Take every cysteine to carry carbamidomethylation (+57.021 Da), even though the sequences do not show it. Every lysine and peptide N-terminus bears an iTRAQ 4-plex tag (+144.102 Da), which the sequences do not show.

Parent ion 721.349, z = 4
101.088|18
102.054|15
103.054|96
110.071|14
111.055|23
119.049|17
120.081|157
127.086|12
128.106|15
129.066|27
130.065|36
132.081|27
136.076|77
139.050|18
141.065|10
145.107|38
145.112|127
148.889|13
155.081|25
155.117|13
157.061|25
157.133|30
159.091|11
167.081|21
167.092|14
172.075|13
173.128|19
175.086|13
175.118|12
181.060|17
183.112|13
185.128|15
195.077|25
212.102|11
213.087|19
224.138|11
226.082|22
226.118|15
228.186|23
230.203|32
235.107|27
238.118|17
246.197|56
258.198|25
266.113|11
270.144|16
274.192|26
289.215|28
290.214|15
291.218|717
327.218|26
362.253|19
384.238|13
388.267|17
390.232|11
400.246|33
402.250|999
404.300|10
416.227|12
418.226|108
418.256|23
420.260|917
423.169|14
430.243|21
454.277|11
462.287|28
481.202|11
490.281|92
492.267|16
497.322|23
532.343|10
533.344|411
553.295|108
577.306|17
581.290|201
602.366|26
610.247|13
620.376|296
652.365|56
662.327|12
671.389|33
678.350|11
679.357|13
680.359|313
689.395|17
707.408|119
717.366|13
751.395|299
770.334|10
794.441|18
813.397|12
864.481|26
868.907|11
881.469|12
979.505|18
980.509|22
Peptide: LCYVALDFEQEM[Oxidation]ATVASSSSLEK
Reliability: strong
Lower-ranked matches: none
Molecular formula: C119[13C]6H200N28[15N]2O43S2; Monoisotopic mass: 2881.3969 Da; Matched intensity: 77%; Backbone bonds with an ion: 14 of 22; Organism: Homo sapiens
Annotated peaks: 102.054 E immonium | 120.081 F immonium | 136.076 Y immonium | 157.133 AL-CO internal | 185.128 AL internal | 230.203 a1 | 258.198 b1 | 274.192 y1-NH3 | 291.218 y1 | 390.232 a2 | 402.250 y2-H2O | 418.226 b2 | 420.260 y2 | 423.169 CYV internal | 533.344 y3 | 553.295 a3 | 581.290 b3 | 602.366 y4-H2O | 620.376 y4 | 652.365 a4 | 680.359 b4 | 689.395 y5-H2O | 707.408 y5 | 751.395 b5 | 794.441 y6 | 864.481 b6 | 881.469 y7 | 979.505 b7 | 980.509 b7 13C

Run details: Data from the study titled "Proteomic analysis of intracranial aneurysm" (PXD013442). This one is from Homo sapiens. Recorded for this sample: material: brain vessel tissue; groups in itraq mix: control and three intracranial aneurysm subgroups (pooled). Enzymatic digestion was performed using trypsin. Peptides were fragmented with HCD and the spectra were recorded on LTQ Orbitrap.